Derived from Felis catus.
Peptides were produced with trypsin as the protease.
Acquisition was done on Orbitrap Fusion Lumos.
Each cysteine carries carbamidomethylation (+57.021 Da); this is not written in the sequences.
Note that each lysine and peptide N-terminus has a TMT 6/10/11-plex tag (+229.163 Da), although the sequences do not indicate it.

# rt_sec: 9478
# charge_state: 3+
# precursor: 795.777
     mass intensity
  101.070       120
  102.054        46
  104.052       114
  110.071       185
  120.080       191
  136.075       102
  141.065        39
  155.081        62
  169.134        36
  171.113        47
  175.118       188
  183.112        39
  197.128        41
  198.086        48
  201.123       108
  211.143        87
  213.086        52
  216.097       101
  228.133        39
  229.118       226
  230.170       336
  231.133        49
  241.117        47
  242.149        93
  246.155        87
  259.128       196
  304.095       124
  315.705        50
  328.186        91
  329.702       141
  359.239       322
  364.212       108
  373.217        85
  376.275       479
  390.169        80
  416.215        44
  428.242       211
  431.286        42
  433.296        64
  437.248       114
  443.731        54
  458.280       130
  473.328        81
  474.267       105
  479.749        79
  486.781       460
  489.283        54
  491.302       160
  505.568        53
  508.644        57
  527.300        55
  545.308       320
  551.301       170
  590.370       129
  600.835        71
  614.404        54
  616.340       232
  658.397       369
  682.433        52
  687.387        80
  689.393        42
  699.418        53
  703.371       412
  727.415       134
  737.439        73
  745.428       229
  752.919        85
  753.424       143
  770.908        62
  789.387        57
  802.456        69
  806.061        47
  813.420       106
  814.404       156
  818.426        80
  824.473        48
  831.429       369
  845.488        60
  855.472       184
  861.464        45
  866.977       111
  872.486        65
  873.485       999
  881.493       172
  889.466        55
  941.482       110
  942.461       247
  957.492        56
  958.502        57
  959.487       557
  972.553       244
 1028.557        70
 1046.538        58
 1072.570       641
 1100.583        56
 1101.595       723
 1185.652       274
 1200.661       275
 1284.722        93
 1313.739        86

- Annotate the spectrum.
  * 175.118 = y1 +R
* 246.155 = y2 +A
* 359.239 = y3 +I
* 474.267 = y4 +D
* 616.340 = y6 +AA
* 703.371 = y7 +S
* 831.429 = y8 +Q
* 416.215 = y8++
* 959.487 = y9 +Q
* 1072.570 = y10 +L
* 1185.652 = y11 +I
* 1284.722 = y12 +V
* 458.280 = b2 +VE
* 545.308 = b3 +S
* 658.397 = b4 +L
* 745.428 = b5 +S
* 873.485 = b6 +Q
* 972.553 = b7 +V
* 1101.595 = b8 +E
* 1200.661 = b9 +V
* 1313.739 = b10 +I
* 813.420 = y8-H2O
* 814.404 = y8-NH3
* 941.482 = y9-H2O
* 942.461 = y9-NH3
* 527.300 = b3-H2O
* 727.415 = b5-H2O
* 855.472 = b6-H2O
* 845.488 = a6
* 183.112 = int SL-H2O
* 198.086 = int SQ-H2O
* 201.123 = int SL
* 216.097 = int SQ
* 228.133 = int QV
* 229.118 = int VE
* 242.149 = int LQ
* 328.186 = int VEV
* 101.070 = imm Q
* 102.054 = imm E
* 230.170 = intact tag

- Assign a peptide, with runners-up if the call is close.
  VESLSQVEVILQQSAADIAR
ID confidence: near certain, 99%

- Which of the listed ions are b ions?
  b2, b3, b4, b5, b6, b7, b8, b9 and b10.